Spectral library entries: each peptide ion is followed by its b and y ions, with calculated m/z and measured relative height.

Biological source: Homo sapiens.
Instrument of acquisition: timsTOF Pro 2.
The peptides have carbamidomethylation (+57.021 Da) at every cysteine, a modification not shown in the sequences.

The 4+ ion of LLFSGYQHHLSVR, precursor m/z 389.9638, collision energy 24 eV
306.185,100%(y5^2+) 474.303,47%(y4) 611.362,59%(y5) 681.361,75%(b6) 748.421,21%(y6)
876.480,42%(y7)

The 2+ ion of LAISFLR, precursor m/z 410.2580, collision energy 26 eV
288.203,30%(y2) 435.271,100%(y3) 522.303,47%(y4) 532.313,34%(b5) 635.388,38%(y5)

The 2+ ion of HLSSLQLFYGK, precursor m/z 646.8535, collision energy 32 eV
514.266,88%(y4) 538.298,61%(b5) 666.357,100%(b6) 779.441,75%(b7) 926.509,19%(b8)
955.525,45%(y8) 1042.557,55%(y9) 1089.573,57%(b9) 1155.641,11%(y10)

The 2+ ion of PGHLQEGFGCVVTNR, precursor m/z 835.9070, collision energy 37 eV
390.210,72%(y3) 489.278,100%(y4) 533.283,95%(b5) 588.346,89%(y5) 662.326,90%(b6)
748.377,30%(y6) 1009.488,38%(y9) 1083.468,31%(b10) 1182.536,74%(b11) 1266.590,67%(y11)
1281.604,36%(b12) 1379.674,82%(y12)

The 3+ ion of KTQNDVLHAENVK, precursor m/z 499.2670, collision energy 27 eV
246.181,67%(y2) 349.185,96%(y6^2+) 468.749,87%(b8^2+) 472.251,48%(b4) 560.304,87%(y5)
568.788,68%(b10^2+) 587.278,95%(b5) 625.810,93%(b11^2+) 684.349,46%(y12^2+) 686.347,100%(b6)
697.363,68%(y6) 799.431,54%(b7) 1138.585,46%(y10)

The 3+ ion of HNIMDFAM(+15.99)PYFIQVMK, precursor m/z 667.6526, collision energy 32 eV
496.234,77%(b4) 513.278,52%(y8^2+) 586.796,100%(y9^2+) 611.261,50%(b5) 758.329,34%(b6)
765.433,42%(y6) 829.366,86%(b7) 976.402,39%(b8) 1025.549,40%(y8)

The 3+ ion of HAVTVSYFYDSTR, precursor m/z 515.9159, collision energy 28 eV
363.199,100%(y3) 508.288,96%(b5) 595.320,7%(b6) 641.289,76%(y5) 758.383,46%(b7)
788.357,46%(y6)

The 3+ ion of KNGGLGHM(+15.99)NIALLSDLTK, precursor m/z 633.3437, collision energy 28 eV
332.680,39%(b7^2+) 463.219,64%(b9^2+) 476.271,40%(y4) 519.761,40%(b10^2+) 527.294,44%(b6)
555.280,68%(b11^2+) 563.304,53%(y5) 611.822,100%(b12^2+) 664.353,23%(b7) 676.388,20%(y6)
714.879,36%(y13^2+) 789.472,91%(y7) 828.443,35%(y16^2+) 860.509,39%(y8) 876.459,28%(b17^2+)
885.464,16%(y17^2+) 973.593,38%(y9) 1087.636,23%(y10)

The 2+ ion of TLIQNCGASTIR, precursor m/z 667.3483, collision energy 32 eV
328.223,27%(b3) 389.251,5%(y3) 476.283,55%(y4) 547.320,56%(y5) 604.341,23%(y6)
764.372,59%(y7) 858.414,23%(b8) 878.415,100%(y8) 1006.473,46%(y9) 1119.557,56%(y10)